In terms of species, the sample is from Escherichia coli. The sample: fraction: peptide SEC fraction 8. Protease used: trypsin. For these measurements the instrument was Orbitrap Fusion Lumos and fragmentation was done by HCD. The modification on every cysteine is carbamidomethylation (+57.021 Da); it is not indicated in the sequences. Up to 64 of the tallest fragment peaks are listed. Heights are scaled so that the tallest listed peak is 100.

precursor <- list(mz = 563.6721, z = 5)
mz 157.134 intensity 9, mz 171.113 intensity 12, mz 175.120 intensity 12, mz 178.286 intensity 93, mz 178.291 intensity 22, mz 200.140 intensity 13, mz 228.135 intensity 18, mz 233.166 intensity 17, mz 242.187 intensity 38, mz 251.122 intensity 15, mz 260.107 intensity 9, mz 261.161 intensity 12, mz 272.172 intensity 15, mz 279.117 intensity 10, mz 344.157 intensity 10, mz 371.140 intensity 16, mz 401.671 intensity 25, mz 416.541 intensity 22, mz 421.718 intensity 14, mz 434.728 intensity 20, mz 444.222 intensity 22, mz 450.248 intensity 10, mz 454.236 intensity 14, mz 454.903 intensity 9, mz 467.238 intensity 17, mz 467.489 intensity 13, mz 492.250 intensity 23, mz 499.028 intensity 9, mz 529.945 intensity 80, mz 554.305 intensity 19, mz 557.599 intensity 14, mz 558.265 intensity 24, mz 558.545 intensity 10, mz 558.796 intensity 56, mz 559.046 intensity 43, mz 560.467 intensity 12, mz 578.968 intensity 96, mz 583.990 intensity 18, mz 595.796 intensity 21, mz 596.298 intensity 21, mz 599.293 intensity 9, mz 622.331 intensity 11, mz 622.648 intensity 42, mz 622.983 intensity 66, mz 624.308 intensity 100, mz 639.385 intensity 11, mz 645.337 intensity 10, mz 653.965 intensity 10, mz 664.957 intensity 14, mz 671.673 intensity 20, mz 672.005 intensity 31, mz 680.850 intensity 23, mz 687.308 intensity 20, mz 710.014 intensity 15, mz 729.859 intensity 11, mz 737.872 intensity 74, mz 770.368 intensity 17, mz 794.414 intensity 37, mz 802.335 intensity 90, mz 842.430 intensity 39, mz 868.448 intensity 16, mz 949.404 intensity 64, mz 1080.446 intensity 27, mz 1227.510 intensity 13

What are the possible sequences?
RGTENEDFMFLNLGPNHPSAHGAFR (prob. 99%)

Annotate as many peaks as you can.
- 175.120: y1
- 450.248: y4
- 842.430: y8
- 421.718: y8^2+
- 595.796: y11^2+
- 624.308: y12^2+
- 416.541: y12^3+
- 680.850: y13^2+
- 454.236: y13^3+
- 737.872: y14^2+
- 492.250: y14^3+
- 794.414: y15^2+
- 529.945: y15^3+
- 578.968: y16^3+
- 622.648: y17^3+
- 671.673: y18^3+
- 710.014: y19^3+
- 444.222: b4
- 558.265: b5
- 687.308: b6
- 344.157: b6^2+
- 802.335: b7
- 401.671: b7^2+
- 949.404: b8
- 1080.446: b9
- 1227.510: b10
- 171.113: int LG
- 200.140: int LN-CO
- 228.135: int LN
- 233.166: int FL-CO
- 251.122: int FM-CO
- 261.161: int FL
- 279.117: int FM
- 596.298: y11^2+ M+1
- 622.983: y17^3+ M+1
- 672.005: y18^3+ M+1